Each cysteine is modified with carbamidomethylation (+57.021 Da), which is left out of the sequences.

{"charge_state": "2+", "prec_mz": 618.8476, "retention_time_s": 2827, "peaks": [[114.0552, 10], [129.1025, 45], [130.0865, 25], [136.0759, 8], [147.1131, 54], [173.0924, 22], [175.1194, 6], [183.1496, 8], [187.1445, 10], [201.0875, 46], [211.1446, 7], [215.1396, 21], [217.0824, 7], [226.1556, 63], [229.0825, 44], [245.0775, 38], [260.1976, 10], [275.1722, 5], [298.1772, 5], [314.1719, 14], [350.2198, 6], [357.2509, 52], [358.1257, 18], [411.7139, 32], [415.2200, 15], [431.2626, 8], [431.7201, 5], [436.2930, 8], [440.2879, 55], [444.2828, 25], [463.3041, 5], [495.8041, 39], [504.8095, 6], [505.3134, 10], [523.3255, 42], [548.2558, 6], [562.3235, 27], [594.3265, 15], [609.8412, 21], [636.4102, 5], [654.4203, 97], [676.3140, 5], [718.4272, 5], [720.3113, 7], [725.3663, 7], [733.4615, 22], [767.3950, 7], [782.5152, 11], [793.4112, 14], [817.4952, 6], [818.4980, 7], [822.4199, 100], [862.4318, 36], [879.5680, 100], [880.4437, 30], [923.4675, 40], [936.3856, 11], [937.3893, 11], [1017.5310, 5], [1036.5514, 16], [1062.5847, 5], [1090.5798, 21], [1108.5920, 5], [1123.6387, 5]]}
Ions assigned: 147.11: y1, 260.20: y2, 357.25: y3, 444.28: y4, 654.42: y6, 782.52: y7, 879.57: y8, 440.29: y8++, 504.81: y9++, 1123.64: y10, 562.32: y10++, 114.06: b1, 229.08: b2, 358.13: b3, 793.41: b7, 880.44: b8, 1090.58: b10, 129.10: y1-H2O, 130.09: y1-NH3, 636.41: y6-H2O, 495.80: y9-H2O++, 862.43: b8-H2O, 431.72: b8-H2O++, 201.09: a2, 1062.58: a10, 609.84: parent-H2O++, 183.15: int PI-CO, 211.14: int PI, 217.08: int DE-CO, 226.16: int PK, 245.08: int DE, 298.18: int PIS, 436.29: int PKPI, 523.33: int PKPIS
Call: [+42.0106]-ADEPKPISPLK, probability 99%
Bond coverage: 9 of 10; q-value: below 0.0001; Precursor neutral mass: 1235.681 Da; Order not fixed by the main ion series: P6-I7
Likely co-fragmented peptide: AEITPMYGVQK/2 at m/z 618.82, with 275.17: y2, 314.17: b3, 415.22: b4, 431.26: y4, 594.33: y5, 725.37: y6, 822.42: y7, 923.47: y8, 1036.55: y9

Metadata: Source species: Cricetulus griseus. Cells treated briefly with cycloheximide, pelleted, RIPA lysis with sonication, semi-automated SP3 tryptic digestion; nano-LC C18 (50 cm PepMap) 140 min gradient, Orbitrap Eclipse positive-mode DDA with HCD, Orbitrap MS2. Sample conditions: strain: CHO-K1GS (non-antibody producing); material: cell pellet; medium: CD FortiCHO with 4 mM L-glutamine; treatment: cycloheximide before harvest; dose: 100 µg/ml for 5 min; time: 96 h (exponential phase). Proteins were proteolysed with trypsin. Acquisition details: instrument Orbitrap Eclipse, fragmentation HCD.